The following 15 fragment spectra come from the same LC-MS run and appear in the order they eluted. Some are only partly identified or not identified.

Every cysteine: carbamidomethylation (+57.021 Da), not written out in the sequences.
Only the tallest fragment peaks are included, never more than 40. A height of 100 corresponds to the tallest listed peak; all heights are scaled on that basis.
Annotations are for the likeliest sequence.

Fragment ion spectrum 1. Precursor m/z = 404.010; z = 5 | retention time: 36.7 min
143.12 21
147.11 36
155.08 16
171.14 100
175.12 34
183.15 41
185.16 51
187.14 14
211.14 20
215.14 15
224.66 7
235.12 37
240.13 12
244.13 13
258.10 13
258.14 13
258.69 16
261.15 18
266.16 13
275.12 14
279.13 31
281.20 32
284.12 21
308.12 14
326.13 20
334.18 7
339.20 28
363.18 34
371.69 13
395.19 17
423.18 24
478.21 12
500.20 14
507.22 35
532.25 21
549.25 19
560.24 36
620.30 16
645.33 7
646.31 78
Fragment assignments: 646.31 [y(6)], 185.16 [a(2)], 147.11 [y(1)], 560.24 [int PGMHH], 363.18 [y(3)], 339.20 [int PIQ], 423.18 [int PGMH], 284.12 [int PAD], 326.13 [int GMH], 549.25 [y(5)], 275.12 [y(5)++], 500.20 [int PADSE], 258.14 [y(2)-H2O], 478.21 [y(4)]
Hits:
- VLPGMHHPIQMKPADSEK at M+1	fairly high
Molecular formula: C88H143N25O25S2; Cleavages seen: 5 of 17; Organism: Homo sapiens

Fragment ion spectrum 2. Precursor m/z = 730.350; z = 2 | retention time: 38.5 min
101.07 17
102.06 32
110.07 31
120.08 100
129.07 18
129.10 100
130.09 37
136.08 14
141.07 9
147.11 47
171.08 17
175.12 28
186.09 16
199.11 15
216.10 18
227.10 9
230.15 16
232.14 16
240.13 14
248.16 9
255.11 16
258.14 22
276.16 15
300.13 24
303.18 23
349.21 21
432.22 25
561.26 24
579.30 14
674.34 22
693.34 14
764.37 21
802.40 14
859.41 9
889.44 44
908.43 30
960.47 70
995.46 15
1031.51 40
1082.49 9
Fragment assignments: 960.47 [y(9)], 889.44 [y(8)], 1031.51 [y(10)], 102.06 [immonium E], 175.12 [y(1)], 432.22 [y(4)], 300.13 [b(4)], 561.26 [y(5)], 303.18 [y(3)], 674.34 [y(6)], 129.07 [b(2)], 101.07 [a(2)], 232.14 [y(2)], 186.09 [b(3)], 802.40 [y(7)]
Hits:
- AGGNQAASQLEEAGR at M+1	fairly high
Molecular formula: C57H95N21O24; Cleavages seen: 13 of 14; Organism: Homo sapiens

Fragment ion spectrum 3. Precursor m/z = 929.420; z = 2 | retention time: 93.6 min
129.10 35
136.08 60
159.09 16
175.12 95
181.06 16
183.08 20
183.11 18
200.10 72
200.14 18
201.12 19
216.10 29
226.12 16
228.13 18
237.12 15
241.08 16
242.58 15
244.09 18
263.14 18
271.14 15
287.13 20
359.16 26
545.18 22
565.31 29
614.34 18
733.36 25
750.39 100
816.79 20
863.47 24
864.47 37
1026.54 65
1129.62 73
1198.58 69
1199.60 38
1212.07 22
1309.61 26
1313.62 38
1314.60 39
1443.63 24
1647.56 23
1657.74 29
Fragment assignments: 750.39 [y(6)], 175.12 [y(1)], 200.10 [b(2)], 1198.58 [y(10)], 1026.54 [y(8)], 136.08 [immonium Y], 1313.62 [y(11)], 864.47 [y(7) M+1], 565.31 [y(4)], 1657.74 [y(14)], 216.10 [int QS], 733.36 [y(6)-NH3], 863.47 [y(7)], 287.13 [b(3)], 183.08 [b(2)-NH3], 200.14 [int IN-CO], 228.13 [int IN]
Hits:
- AQSQEDGDYINANYIR at M+1	fairly high
Molecular formula: C78H117N23O30; Cleavages seen: 9 of 15; Organism: Homo sapiens

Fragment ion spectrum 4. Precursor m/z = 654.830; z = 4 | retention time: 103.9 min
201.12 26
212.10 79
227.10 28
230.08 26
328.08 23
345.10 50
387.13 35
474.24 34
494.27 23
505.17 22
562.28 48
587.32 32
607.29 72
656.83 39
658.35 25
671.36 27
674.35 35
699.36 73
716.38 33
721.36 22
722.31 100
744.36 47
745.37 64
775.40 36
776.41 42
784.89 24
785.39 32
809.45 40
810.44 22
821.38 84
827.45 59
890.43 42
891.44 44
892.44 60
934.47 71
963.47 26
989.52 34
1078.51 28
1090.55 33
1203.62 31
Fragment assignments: 722.31 [y(6)], 821.38 [y(7)], 699.36 [b(6)], 607.29 [b(10)++], 934.47 [y(8)], 827.45 [b(7)], 562.28 [y(5)], 809.45 [b(7)-H2O], 656.83 [b(11)++], 387.13 [int PEC], 785.39 [b(13)++], 227.10 [int PE], 671.36 [int PACTLK], 201.12 [y(2)-NH3], 721.36 [b(12)++], 505.17 [int CSQE], 810.44 [b(7)-NH3]
Hits:
- RPACTLKPECVQ(deam)QLLVCSQEAK	low
- RPACTLKPECVQQLLVCSQEAK at M+1	very low
- RPACTLKPECVQQ(deam)LLVCSQEAK	very low
Organism: Homo sapiens

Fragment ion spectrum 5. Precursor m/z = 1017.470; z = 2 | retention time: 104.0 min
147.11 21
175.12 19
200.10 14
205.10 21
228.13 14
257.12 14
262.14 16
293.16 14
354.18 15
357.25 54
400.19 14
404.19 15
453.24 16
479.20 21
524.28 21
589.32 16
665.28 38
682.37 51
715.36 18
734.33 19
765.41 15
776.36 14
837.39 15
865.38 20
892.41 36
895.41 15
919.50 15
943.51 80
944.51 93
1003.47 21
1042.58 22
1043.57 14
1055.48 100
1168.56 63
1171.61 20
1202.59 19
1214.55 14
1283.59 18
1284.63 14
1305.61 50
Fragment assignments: 1055.48 [y(8)], 1168.56 [y(9)], 1305.61 [y(10)], 665.28 [y(5)], 892.41 [y(7)], 479.20 [y(4)], 865.38 [b(7)], 175.12 [y(1)], 837.39 [a(7)], 228.13 [b(2)]
Hits:
- LNQENEHIYNLWCSGR at M+1	fairly high
Molecular formula: C87H129N27O28S; Cleavages seen: 8 of 15; Organism: Homo sapiens

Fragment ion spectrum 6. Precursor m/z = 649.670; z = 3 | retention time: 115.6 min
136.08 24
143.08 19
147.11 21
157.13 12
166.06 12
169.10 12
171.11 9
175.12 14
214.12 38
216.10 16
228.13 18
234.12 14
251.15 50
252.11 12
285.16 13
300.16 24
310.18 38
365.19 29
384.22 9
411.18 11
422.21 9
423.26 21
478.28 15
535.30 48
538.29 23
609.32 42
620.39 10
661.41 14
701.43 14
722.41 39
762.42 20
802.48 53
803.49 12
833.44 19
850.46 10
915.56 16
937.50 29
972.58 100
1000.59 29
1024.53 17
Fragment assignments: 251.15 [b(2)], 535.30 [b(5)], 609.32 [y(5)], 722.41 [y(6)], 310.18 [y(2)], 365.19 [b(3)], 937.50 [y(8)], 300.16 [int LAD], 136.08 [immonium Y], 538.29 [y(4)], 147.11 [y(1)], 423.26 [y(3)], 762.42 [b(7)], 833.44 [y(7)-NH3], 228.13 [int NL], 1024.53 [y(9)], 216.10 [int SQ], 478.28 [b(4)], 285.16 [int NLG], 252.11 [int HN], 850.46 [y(7)], 171.11 [int LG], 422.21 [int HNLG]
Hits:
- IHNLGLNCSSQLADLYK at M+1	fairly high
Molecular formula: C84H136N24O27S; Cleavages seen: 14 of 16; Organism: Homo sapiens

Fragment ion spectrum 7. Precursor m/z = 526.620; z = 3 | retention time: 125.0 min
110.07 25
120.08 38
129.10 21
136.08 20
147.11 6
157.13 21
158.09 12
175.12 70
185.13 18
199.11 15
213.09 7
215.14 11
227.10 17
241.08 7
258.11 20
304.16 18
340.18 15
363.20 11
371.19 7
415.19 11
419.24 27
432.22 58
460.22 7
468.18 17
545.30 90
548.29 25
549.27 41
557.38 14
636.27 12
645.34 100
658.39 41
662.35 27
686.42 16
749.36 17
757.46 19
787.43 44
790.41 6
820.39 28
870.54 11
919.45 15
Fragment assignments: 545.30 [y(4)], 175.12 [y(1)], 432.22 [y(3)], 787.43 [y(6)], 549.27 [b(5)], 658.39 [y(5)], 662.35 [b(6)], 157.13 [int AL-CO], 136.08 [immonium Y], 258.11 [int QE], 185.13 [int AL], 304.16 [y(2)], 919.45 [b(8)], 158.09 [y(1)-NH3], 415.19 [y(3)-NH3], 363.20 [b(3)], 460.22 [b(4)-H2O], 371.19 [int LQE], 790.41 [b(7)]
Hits:
- KYADALQEIIQER at M+1	fairly high
Molecular formula: C69H113N19O23; Cleavages seen: 9 of 12; Organism: Homo sapiens

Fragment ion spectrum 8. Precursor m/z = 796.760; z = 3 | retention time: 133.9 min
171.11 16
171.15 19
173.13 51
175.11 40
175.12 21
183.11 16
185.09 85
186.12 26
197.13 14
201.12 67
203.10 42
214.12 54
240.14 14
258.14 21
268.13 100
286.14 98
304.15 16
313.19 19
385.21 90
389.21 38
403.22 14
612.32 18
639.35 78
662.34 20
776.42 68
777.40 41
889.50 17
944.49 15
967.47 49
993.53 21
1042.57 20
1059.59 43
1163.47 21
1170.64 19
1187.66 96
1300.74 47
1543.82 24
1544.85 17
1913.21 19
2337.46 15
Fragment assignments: 286.14 [b(3)-H2O], 1187.66 [y(11)], 385.21 [b(4)-H2O], 185.09 [b(2)-H2O], 639.35 [y(5)], 776.42 [y(6)], 201.12 [int TV], 214.12 [int VN], 173.13 [int TV-CO], 1300.74 [y(12)], 1059.59 [y(9)], 203.10 [b(2)], 175.11 [a(2)], 389.21 [y(3)], 186.12 [int VN-CO], 1543.82 [y(15)], 258.14 [y(2)-NH3], 1170.64 [y(11)-NH3], 313.19 [int VVN], 889.50 [y(7)], 304.15 [b(3)], 171.11 [int LG], 183.11 [int TV-H2O], 403.22 [b(4)]
Hits:
- TTTVVNVEGDALGAGILHHLNQK at M+1	medium
- TTTVVN(deam)VEGDALGAGILHHLNQK	very low
Either deamidation, or the instrument picked a heavier isotope.
Organism: Homo sapiens

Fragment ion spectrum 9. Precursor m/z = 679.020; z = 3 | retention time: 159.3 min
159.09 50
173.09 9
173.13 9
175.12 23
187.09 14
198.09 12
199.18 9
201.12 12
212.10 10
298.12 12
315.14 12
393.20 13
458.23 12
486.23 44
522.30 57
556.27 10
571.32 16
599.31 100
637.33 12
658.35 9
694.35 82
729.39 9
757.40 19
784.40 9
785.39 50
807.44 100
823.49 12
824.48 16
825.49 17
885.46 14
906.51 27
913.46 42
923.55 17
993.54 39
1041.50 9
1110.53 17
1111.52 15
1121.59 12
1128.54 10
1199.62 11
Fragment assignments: 599.31 [b(5)], 807.44 [y(7)], 694.35 [y(6)], 522.30 [y(4)], 785.39 [b(6)], 159.09 [immonium W], 486.23 [b(4)], 913.46 [b(7)], 993.54 [y(9)], 906.51 [y(8)], 175.12 [y(1)], 757.40 [a(6)], 1110.53 [b(9)-H2O], 571.32 [a(5)], 1111.52 [b(9)-NH3], 885.46 [a(7)], 393.20 [b(6)++], 458.23 [a(4)], 1121.59 [y(10)], 315.14 [int WQ], 637.33 [y(5)], 1128.54 [b(9)], 1041.50 [b(8)]
Hits:
- RAEEIWQQSVIGDYLAR at M+1	fairly high
Molecular formula: C90H140N26O28; Cleavages seen: 11 of 16; Organism: Homo sapiens

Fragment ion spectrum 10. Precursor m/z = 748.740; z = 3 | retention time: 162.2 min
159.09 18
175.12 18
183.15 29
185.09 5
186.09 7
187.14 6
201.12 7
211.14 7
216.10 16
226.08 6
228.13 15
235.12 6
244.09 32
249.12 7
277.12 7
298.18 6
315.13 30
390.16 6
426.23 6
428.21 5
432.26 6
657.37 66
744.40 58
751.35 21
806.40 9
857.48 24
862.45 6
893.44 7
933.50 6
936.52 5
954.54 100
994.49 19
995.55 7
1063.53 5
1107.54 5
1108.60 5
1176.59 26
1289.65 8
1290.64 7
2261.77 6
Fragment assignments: 954.54 [y(9)], 657.37 [y(6)], 744.40 [y(7)], 244.09 [b(2)], 315.13 [b(3)], 183.15 [int LP-CO], 1176.59 [b(10)], 857.48 [y(8)], 751.35 [b(6)], 175.12 [y(1)], 159.09 [immonium W], 216.10 [a(2)], 228.13 [int LN], 1289.65 [b(11)], 201.12 [int LS], 186.09 [int QG], 211.14 [int LP], 432.26 [y(4)], 426.23 [int PTLN], 298.18 [int PLS], 226.08 [b(2)-H2O], 235.12 [int HP], 428.21 [b(4)], 936.52 [y(9)-H2O], 185.09 [int SP]
Hits:
- NEALWHPTLNLPLSPQGTVR at M+1	fairly high
Molecular formula: C101H159N29O29; Cleavages seen: 11 of 19; Organism: Homo sapiens

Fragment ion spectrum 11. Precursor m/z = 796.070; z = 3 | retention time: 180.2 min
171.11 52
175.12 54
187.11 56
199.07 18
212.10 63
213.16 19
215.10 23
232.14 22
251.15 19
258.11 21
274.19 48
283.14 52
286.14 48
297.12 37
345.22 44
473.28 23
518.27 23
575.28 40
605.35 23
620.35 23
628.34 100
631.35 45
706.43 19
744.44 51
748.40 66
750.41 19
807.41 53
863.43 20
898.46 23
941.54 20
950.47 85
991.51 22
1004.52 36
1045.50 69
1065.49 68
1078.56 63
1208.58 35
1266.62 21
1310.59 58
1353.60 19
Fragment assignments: 950.47 [y(8)], 1065.49 [y(9)], 748.40 [y(6)], 1310.59 [y(11)], 175.12 [y(1)], 744.44 [b(7)-NH3], 631.35 [b(6)-NH3], 345.22 [y(3)], 518.27 [b(5)-NH3], 473.28 [y(4)], 620.35 [y(5)], 232.14 [y(2)], 863.43 [y(7)]
Hits:
- QGVLHLLQSVNMDSDQFQLGR at M+1	medium
- Q(deam)GVLHLLQSVNMDSDQFQLGR	very low
Either deamidation, or the instrument picked a heavier isotope.
Organism: Homo sapiens

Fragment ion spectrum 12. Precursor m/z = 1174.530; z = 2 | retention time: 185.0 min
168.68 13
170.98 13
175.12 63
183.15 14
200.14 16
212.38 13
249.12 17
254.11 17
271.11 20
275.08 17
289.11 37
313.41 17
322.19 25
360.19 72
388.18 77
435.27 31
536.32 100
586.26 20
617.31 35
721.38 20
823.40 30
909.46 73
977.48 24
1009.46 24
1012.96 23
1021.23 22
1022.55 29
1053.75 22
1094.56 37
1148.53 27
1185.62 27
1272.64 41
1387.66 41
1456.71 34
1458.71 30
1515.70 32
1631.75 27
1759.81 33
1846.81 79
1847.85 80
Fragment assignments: 536.32 [y(4)], 1846.81 [y(15)], 388.18 [b(4)], 909.46 [y(7)], 360.19 [a(4)], 175.12 [y(1)], 1387.66 [y(11)], 1272.64 [y(10)], 289.11 [b(3)], 1759.81 [y(14)], 1515.70 [y(12)], 435.27 [y(3)], 1022.55 [y(8)], 1185.62 [y(9)], 322.19 [y(2)], 271.11 [b(3)-H2O], 275.08 [int CN]
Hits:
- SSNVLSEDQDSYLCNVTLFR at M+1	fairly high
Molecular formula: C99H155N27O37S; Cleavages seen: 14 of 19; Organism: Homo sapiens

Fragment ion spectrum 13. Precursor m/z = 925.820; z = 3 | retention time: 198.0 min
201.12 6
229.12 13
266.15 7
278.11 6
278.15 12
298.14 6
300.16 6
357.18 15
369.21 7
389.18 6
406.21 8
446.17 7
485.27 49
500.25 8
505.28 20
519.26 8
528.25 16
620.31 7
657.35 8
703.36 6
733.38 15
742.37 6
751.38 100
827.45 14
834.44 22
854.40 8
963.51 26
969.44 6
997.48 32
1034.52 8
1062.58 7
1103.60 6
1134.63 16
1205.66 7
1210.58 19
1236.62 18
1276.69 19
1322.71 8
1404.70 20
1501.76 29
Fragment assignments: 751.38 [y(14)++], 1501.76 [y(14)], 834.44 [y(7)], 505.28 [y(4)], 1404.70 [y(13)], 1236.62 [y(11)], 733.38 [y(6)], 229.12 [b(2)], 278.15 [y(2)], 1034.52 [y(9)], 406.21 [y(3)], 620.31 [y(5)], 266.15 [int APP], 742.37 [y(14)-H2O++], 298.14 [b(3)-H2O], 278.11 [int NY], 389.18 [y(3)-NH3], 201.12 [a(2)]
Hits:
- IDSVAGINYGLVAPPATTAETLDVQMK at M+1	fairly high
Molecular formula: C122H200N30O41S; Cleavages seen: 11 of 26; Organism: Homo sapiens

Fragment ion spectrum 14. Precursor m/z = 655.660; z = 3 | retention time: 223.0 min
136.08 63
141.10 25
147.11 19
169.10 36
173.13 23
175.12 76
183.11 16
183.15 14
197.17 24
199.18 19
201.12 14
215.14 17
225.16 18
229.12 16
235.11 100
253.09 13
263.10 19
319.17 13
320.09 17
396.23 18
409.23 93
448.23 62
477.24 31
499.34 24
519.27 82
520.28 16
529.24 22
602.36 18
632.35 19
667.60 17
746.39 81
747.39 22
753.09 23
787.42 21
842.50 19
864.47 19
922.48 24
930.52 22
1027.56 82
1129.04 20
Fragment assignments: 235.11 [a(2)], 519.27 [y(4)], 1027.56 [y(9)], 746.39 [y(6)], 175.12 [y(1)], 448.23 [y(3)], 169.10 [int PA], 141.10 [int PA-CO], 930.52 [y(8)], 632.35 [y(5)], 263.10 [b(2)], 215.14 [int TL]
Hits:
- DFVNCSTLPALNLASWR at M+1	medium
- DFVN(deam)CSTLPALNLASWR	very low
Either deamidation, or the instrument picked a heavier isotope.
Organism: Homo sapiens

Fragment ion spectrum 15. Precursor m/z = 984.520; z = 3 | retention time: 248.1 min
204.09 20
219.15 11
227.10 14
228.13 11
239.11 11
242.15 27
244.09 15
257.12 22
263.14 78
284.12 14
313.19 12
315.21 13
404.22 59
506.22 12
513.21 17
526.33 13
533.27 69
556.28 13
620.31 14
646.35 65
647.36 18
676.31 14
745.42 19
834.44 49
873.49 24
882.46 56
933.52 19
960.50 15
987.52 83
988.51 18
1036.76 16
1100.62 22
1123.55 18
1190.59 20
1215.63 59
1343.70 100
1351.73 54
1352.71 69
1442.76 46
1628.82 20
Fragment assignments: 1343.70 [y(11)], 987.52 [y(8)], 533.27 [y(4)], 646.35 [y(5)], 404.22 [y(3)], 1215.63 [y(10)], 882.46 [b(9)], 1442.76 [y(12)], 242.15 [int LQ], 873.49 [y(7)], 1100.62 [y(9)], 257.12 [int QQ], 1628.82 [y(13)], 745.42 [y(6)], 244.09 [int QD], 313.19 [int LQA], 228.13 [int VQ]
Hits:
- VVLQAANADIQQAWVQDINQVLETQR at M+1	fairly high
Molecular formula: C128H208N38O42; Cleavages seen: 12 of 25; Organism: Homo sapiens

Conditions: Organism: Homo sapiens. Experimental condition: material: colon mucosa biopsy (sigmoid); clinical group: ulcerative colitis (non-inflamed tissue); method: nanoLC C18, Q Exactive Plus, positive DDA, label-free. The enzyme used for digestion was trypsin. Spectra were acquired by HCD fragmentation.